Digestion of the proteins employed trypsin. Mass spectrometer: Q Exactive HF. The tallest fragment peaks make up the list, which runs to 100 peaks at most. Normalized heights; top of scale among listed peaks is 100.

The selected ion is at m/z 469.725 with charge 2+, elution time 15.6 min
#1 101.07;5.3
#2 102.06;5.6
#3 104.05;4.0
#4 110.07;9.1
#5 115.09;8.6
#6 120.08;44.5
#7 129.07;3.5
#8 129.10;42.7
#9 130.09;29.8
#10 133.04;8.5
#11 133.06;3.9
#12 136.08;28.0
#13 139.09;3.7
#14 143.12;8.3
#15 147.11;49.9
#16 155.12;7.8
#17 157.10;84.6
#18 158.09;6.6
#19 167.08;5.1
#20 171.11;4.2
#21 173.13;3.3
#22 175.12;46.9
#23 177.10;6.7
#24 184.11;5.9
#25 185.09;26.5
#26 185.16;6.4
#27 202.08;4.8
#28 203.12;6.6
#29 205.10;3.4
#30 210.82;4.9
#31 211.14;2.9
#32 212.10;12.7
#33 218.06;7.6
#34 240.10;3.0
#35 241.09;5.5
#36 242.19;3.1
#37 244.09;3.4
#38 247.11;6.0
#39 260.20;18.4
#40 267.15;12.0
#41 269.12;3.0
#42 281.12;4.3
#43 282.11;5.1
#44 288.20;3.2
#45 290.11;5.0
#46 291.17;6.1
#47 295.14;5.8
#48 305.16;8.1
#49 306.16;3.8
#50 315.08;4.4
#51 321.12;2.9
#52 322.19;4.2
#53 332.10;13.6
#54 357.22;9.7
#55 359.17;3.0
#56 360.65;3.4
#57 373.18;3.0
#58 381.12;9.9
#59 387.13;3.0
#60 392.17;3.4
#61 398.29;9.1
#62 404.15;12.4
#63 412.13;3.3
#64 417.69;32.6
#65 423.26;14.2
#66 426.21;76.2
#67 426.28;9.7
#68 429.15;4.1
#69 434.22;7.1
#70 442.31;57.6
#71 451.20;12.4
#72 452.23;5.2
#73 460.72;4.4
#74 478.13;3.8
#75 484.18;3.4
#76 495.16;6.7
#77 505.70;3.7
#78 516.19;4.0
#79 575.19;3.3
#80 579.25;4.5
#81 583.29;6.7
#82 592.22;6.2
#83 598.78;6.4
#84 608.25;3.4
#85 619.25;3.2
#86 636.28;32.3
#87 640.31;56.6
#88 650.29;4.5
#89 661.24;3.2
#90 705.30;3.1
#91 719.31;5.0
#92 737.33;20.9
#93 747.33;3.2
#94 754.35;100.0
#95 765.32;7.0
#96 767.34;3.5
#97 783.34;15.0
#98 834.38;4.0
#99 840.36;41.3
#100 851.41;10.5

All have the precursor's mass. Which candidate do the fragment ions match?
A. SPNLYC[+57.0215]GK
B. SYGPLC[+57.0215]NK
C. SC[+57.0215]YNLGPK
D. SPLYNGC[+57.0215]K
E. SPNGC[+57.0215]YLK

Answer: E, SPNGC[+57.0215]YLK. Matched b and y ions: 6 for A, 3 for B, 3 for C, 5 for D and 10 for E.

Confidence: near certain, 99%
Peak identities: 129.10 -> y1-18, 130.09 -> y1-17, 133.04 -> imm C(cam), 136.08 -> imm Y, 147.11 -> y1, 157.10 -> a2, 167.08 -> b2-18, 184.11 -> int(PN-28), 185.09 -> b2, 212.10 -> int(PN), 218.06 -> int(GC[+57.0215]), 242.19 -> y2-18, 260.20 -> y2, 269.12 -> int(PNG), 281.12 -> b3-18, 282.11 -> b3-17, 332.10 -> int(NGC[+57.0215]), 381.12 -> int(GC[+57.0215]Y), 417.69 -> y7-17(2+), 423.26 -> y3, 426.21 -> y7(2+), 429.15 -> int(PNGC[+57.0215]), 460.72 -> prec-18(2+), 495.16 -> int(NGC[+57.0215]Y), 516.19 -> b5, 583.29 -> y4, 592.22 -> int(PNGC[+57.0215]Y), 640.31 -> y5, 661.24 -> b6-18, 705.30 -> int(PNGC[+57.0215]YL), 737.33 -> y6-17, 754.35 -> y6, 834.38 -> y7-17, 851.41 -> y7
Probably mixed in: VGFGQC[+57.0215]SGK, 2+, precursor 470.22. Ions: 291.17 -> y3, 451.20 -> y4, 579.25 -> y5, 636.28 -> y6, 783.34 -> y7, 840.36 -> y8